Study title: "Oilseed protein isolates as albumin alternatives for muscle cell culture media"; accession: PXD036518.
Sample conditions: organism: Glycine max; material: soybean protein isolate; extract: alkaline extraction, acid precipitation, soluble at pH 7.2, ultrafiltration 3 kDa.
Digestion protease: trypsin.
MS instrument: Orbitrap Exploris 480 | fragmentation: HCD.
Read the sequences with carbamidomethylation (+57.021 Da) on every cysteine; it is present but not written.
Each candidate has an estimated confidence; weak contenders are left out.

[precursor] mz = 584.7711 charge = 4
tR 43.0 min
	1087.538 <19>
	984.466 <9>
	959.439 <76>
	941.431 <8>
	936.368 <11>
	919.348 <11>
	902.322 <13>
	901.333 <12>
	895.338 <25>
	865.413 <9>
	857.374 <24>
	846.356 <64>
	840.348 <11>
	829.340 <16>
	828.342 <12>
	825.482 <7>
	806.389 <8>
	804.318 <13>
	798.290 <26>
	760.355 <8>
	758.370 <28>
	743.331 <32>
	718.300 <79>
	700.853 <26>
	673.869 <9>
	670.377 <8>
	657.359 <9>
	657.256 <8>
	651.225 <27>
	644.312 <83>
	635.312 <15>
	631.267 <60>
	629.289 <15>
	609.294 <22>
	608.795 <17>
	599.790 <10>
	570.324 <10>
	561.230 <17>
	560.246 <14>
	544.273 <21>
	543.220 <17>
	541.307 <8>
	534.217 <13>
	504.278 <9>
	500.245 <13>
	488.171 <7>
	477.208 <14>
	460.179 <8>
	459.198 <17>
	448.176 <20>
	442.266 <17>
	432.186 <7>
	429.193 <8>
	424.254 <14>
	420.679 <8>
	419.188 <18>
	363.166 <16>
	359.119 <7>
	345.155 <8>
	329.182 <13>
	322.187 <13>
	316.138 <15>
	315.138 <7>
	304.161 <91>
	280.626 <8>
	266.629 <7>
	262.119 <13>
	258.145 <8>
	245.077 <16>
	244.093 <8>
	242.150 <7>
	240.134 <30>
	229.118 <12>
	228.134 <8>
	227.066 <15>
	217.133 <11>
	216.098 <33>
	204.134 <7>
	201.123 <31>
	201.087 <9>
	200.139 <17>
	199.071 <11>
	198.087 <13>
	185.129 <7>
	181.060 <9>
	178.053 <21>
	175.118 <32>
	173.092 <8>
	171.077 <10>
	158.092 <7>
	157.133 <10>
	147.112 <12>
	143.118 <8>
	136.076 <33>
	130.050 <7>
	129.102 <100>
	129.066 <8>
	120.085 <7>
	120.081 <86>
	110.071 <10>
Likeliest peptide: QSFNTNEDIAEKLQSPDDER (prob. 0.99)
Mods: none
Formula: C96H150N28O40
Calculated mass: 2335.0564 Da
Precursor error: -0.5 ppm
Intensity explained: 63%
Taxon: Glycine max
Observed mass: 2335.055 Da
Residues the ladder does not order: Q1-S2, T5-E7
Peak labels:
175.118: y1 +R
304.161: y2 +E
419.188: y3 +D
534.217: y4 +D
631.267: y5 +P
316.138: y5++
718.300: y6 +S
846.356: y7 +Q
959.439: y8 +L
1087.538: y9 +K
544.273: y9++
608.795: y10++ +E
644.312: y11++ +A
700.853: y12++ +I
758.370: y13++ +D
216.098: b2 +QS
363.166: b3 +F
477.208: b4 +N
936.368: b8
158.092: y1-NH3
828.342: y7-H2O
941.431: y8-H2O
599.790: y10-H2O++
635.312: y11-H2O++
198.087: b2-H2O
199.071: b2-NH3
345.155: b3-H2O
459.198: b4-H2O
460.179: b4-NH3
560.246: b5-H2O
561.230: b5-NH3
804.318: b7-NH3
919.348: b8-NH3
157.133: int. IA-CO
173.092: int. AE-CO
185.129: int. IA
201.087: int. AE
201.123: int. DI-CO
227.066: int. ED-H2O
229.118: int. DI
240.134: int. EK-H2O
242.150: int. LQ
244.093: int. NE
245.077: int. ED
258.145: int. EK
262.119: int. FN
329.182: int. AEK
359.119: int. NED
442.266: int. IAEK
120.081: F immonium
609.294: y10++ M+1